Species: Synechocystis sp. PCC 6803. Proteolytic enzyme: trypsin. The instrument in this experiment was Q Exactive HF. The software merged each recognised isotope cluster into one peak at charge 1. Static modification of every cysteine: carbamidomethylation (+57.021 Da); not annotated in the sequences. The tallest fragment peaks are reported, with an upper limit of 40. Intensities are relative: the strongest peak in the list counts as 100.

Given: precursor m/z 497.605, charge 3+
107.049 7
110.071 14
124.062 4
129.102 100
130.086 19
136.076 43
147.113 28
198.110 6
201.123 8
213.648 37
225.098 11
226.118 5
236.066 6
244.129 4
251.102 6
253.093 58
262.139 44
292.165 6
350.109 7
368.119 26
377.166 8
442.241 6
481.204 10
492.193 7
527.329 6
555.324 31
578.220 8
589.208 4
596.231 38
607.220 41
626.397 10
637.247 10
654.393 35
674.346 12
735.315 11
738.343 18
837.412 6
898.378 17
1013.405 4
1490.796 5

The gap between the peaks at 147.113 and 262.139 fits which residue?
The residue mass of aspartate (D) is 115.027, which matches the gap of 115.026.

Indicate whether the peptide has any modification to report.
Yes, the peptide bears oxidation on M11.

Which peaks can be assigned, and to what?
129.102 (y1-18) | 130.086 (y1-17) | 147.113 (y1) | 244.129 (y2-18) | 262.139 (y2) | 442.241 (b4) | 527.329 (a5) | 555.324 (b5) | 626.397 (a6) | 654.393 (b6) | 674.346 (y6-64) | 738.343 (y6) | 837.412 (y7) | 1490.796 (precursor)

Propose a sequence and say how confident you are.
ERVGIVVSNKM(ox)DK
Match probability: 0.99

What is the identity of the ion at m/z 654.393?
What appears at m/z 654.393 is b6, namely the first 6 residues (ERVGIV), charge 1+.

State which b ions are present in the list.
b4, b5 and b6.

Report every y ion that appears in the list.
y1, y2, y6 and y7.

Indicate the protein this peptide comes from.
Small ribosomal subunit protein uS17 (rpsQ, P73311), residues 5 to 17.